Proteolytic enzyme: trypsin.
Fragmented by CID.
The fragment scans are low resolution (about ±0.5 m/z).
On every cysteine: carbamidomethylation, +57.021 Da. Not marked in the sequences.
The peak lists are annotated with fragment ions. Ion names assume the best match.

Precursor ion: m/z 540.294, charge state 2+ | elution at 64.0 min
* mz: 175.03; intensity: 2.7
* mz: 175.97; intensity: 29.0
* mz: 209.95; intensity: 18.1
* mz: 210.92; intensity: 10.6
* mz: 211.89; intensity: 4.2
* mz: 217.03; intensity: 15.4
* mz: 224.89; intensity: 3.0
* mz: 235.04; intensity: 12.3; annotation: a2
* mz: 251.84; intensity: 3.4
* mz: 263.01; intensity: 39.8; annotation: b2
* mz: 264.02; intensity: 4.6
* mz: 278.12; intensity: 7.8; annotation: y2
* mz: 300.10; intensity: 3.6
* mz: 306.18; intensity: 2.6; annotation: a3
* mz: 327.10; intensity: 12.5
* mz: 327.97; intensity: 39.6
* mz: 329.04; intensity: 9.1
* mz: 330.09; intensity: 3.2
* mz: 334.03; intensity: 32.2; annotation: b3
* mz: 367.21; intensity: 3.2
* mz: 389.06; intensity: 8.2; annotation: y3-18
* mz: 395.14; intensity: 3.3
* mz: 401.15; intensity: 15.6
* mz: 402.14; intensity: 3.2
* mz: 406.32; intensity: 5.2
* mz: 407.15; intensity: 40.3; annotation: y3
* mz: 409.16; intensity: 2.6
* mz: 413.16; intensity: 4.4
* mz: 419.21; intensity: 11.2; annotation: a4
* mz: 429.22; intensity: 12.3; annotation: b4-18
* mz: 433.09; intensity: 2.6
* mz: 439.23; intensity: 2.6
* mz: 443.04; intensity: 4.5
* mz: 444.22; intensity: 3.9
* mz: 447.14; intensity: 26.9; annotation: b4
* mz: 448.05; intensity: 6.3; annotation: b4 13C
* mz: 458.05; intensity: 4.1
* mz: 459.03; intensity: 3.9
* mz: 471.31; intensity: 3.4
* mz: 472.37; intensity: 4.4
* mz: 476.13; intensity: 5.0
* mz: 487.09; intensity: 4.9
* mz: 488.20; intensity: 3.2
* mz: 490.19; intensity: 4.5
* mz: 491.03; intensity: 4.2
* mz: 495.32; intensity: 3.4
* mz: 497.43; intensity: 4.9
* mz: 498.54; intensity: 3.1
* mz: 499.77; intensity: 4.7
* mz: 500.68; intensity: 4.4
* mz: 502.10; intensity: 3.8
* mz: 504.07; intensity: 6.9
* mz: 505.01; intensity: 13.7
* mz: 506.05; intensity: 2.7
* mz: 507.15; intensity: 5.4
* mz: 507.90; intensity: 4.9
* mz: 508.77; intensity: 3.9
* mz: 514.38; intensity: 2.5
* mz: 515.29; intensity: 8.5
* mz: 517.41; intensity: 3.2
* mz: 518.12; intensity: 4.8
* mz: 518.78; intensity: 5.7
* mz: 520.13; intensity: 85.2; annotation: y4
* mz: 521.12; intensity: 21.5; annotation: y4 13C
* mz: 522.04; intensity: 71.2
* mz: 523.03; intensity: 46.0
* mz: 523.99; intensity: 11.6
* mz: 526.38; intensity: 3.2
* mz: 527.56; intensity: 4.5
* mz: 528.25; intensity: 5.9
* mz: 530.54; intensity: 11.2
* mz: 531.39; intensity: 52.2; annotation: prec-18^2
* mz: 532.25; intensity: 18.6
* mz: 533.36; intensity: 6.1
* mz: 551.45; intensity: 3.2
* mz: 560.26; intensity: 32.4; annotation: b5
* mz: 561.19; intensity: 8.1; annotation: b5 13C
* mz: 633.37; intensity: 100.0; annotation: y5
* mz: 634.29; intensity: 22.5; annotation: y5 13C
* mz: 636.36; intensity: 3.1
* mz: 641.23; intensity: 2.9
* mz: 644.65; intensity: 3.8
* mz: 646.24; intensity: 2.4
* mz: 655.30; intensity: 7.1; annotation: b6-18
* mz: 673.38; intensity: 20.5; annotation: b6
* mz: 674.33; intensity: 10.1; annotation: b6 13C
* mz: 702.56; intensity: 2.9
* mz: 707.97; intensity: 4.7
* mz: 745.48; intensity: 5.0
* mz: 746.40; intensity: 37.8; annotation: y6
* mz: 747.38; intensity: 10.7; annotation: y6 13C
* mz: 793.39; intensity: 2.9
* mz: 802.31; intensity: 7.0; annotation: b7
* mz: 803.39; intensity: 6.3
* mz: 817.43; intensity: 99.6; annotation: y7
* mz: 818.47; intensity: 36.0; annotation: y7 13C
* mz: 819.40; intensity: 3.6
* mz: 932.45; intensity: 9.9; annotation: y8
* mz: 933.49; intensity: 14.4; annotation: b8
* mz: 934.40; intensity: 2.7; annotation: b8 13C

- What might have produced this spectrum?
  FDALLIEMK (very high)

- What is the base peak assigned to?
  At m/z 633.37 the ion is y5, which denotes the last 5 residues (LIEMK), charge 1+.